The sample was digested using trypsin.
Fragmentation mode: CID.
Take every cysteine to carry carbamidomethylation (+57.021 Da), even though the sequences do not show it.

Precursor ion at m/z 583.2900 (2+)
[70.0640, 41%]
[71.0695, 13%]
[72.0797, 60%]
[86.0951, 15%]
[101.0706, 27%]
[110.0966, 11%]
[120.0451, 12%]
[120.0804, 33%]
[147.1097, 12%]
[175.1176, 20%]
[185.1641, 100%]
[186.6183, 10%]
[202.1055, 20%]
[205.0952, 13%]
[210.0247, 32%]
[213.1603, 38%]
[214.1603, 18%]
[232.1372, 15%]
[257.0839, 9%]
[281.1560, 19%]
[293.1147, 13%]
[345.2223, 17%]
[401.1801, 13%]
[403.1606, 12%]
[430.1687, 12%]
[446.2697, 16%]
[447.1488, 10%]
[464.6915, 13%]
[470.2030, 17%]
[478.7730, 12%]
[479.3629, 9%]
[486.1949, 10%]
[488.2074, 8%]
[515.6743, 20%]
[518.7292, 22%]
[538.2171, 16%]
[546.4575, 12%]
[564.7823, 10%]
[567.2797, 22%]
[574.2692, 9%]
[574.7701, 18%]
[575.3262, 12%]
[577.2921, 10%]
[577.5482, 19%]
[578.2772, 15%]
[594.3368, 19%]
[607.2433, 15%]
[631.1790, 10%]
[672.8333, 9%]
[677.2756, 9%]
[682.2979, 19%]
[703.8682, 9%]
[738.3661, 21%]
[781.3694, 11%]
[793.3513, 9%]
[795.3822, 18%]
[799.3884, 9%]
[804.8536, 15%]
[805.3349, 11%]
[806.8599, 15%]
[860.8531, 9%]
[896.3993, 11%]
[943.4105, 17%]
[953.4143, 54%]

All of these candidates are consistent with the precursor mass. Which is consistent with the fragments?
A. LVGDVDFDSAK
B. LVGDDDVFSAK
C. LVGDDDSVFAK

A - LVGDVDFDSAK. Matched b and y ions by option: 6 for A, 4 for B and 4 for C.

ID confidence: 0.99
Interpreted peaks: 72.0797 Imm-V | 86.0951 Imm-L/I | 120.0804 Imm-F | 185.1641 a2 | 213.1603 b2 | 567.2797 y5 | 574.7701 p-17(2+) | 682.2979 y6 | 781.3694 y7 | 896.3993 y8 | 953.4143 y9